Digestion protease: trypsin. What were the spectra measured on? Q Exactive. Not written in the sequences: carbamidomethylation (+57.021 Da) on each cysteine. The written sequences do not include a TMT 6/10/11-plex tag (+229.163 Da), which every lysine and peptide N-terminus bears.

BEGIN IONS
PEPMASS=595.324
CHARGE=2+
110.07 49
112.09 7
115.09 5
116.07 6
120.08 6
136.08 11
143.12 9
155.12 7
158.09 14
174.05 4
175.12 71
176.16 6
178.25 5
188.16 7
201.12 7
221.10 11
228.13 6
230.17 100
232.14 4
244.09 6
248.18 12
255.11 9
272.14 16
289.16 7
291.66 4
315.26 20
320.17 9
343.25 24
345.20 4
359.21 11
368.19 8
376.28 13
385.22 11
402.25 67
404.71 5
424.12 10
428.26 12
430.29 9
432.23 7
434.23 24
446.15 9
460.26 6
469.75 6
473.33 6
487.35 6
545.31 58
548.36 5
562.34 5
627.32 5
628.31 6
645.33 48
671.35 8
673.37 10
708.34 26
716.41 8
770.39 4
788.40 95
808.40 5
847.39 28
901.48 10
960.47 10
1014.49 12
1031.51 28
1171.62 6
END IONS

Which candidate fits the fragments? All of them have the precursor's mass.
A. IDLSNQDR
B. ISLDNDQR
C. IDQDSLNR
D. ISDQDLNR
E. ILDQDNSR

Result: D, ISDQDLNR. Matched b and y ions: 3 for A, 4 for B, 7 for C, 11 for D and 3 for E.

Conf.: 99%
Assignments:
175.12 → y(1) +R
289.16 → y(2) +N
402.25 → y(3) +L
645.33 → y(5) +QD
847.39 → y(7) +SD
343.25 → b(1) +I
430.29 → b(2) +S
545.31 → b(3) +D
673.37 → b(4) +Q
788.40 → b(5) +D
901.48 → b(6) +L
158.09 → y(1)-NH3
272.14 → y(2)-NH3
385.22 → y(3)-NH3
627.32 → y(5)-H2O
628.31 → y(5)-NH3
770.39 → b(5)-H2O
315.26 → a(1)
228.13 → internal LN
244.09 → internal DQ
446.15 → internal SDQD
112.09 → imm. R-NH3
230.17 → tag ion